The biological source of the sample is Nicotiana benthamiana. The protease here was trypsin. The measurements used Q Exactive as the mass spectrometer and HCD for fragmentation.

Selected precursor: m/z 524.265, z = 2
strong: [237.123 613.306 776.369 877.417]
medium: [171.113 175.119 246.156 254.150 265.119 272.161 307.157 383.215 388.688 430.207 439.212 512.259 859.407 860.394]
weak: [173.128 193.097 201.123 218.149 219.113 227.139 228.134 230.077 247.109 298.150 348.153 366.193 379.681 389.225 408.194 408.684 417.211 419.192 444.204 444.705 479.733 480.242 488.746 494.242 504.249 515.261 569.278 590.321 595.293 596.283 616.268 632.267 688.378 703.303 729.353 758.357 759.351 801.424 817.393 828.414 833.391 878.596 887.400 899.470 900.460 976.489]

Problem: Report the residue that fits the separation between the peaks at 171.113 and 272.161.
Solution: Observed difference: 101.048. Matching residue: threonine (T). Residue mass: 101.048.

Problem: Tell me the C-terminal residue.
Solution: Arginine [R].

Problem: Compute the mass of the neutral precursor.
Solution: Applying (m/z − 1.00728) × 2 yields 1046.515 Da.

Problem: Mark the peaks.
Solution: 175.119 [y1], 246.156 [y2], 383.215 [y3], 512.259 [y4], 613.306 [y5], 307.157 [y5++], 776.369 [y6], 388.688 [y6++], 877.417 [y7], 439.212 [y7++], 976.489 [y8], 488.746 [y8++], 171.113 [b2], 272.161 [b3], 366.193 [y3-NH3], 494.242 [y4-H2O], 595.293 [y5-H2O], 596.283 [y5-NH3], 298.150 [y5-H2O++], 758.357 [y6-H2O], 379.681 [y6-H2O++], 859.407 [y7-H2O], 860.394 [y7-NH3], 430.207 [y7-H2O++], 254.150 [b3-H2O], 417.211 [b4-H2O], 515.261 [prec-H2O++], 173.128 [VT-CO internal], 201.123 [VT internal], 237.123 [TY-CO internal], 247.109 [TY-H2O internal], 265.119 [TY internal]

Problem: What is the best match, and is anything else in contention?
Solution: AVTYTEHAR (prob. 99%)

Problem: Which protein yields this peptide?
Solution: Histone H4 (LOC104249611, A0A1U7Z0C3, Nicotiana sylvestris), residues 70 to 78; number of other genes with the same peptide: 7.

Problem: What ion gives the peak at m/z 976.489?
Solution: That peak, m/z 976.489, is y8: the last 8 residues (VTYTEHAR), charge 1+.